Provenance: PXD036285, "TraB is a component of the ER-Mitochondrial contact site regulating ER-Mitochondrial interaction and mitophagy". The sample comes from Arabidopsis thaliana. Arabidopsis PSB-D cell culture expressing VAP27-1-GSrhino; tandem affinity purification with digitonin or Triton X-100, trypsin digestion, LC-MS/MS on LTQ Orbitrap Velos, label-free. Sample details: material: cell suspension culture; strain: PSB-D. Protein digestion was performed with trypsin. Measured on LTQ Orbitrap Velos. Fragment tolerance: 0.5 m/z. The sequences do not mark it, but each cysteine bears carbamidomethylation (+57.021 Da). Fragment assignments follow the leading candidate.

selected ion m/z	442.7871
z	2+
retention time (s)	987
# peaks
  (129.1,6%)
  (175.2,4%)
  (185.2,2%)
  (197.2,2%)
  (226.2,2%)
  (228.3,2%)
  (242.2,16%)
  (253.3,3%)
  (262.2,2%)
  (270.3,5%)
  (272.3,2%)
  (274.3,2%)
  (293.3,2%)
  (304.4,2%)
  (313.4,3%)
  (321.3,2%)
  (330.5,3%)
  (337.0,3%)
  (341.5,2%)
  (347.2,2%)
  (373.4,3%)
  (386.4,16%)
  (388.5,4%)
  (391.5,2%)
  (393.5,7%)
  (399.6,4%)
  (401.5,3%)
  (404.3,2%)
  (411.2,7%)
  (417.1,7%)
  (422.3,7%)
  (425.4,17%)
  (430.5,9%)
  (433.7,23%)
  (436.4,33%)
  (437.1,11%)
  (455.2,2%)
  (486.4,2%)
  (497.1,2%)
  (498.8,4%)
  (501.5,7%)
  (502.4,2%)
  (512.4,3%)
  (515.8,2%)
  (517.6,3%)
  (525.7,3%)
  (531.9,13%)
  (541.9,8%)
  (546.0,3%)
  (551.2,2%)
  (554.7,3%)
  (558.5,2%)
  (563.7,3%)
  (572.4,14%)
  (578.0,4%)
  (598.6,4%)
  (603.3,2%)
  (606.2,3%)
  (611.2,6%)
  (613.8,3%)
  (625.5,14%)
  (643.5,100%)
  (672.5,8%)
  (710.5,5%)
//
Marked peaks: 175.2 is y1 +R; 274.3 is y2 +V; 373.4 is y3 +V; 501.5 is y4 +Q; 572.4 is y5 +A; 643.5 is y6 +A; 386.4 is y7++ +K; 242.2 is b2 +LK; 313.4 is b3 +A; 512.4 is b5 +AQ; 710.5 is b7 +VV; 433.7 is precursor-H2O++; 502.4 is y4 13C
Possible sequences:
1) LKAAQVVR [99%]
Modifications: none | Chemical formula: C39H73N13O10 | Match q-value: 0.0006 | Protein: ABC transporter E family member 2 (ABCE2, Q8LPJ4) | Protein positions: 253-260 | Protein's organism: Arabidopsis thaliana | Neutral mass: 883.560 Da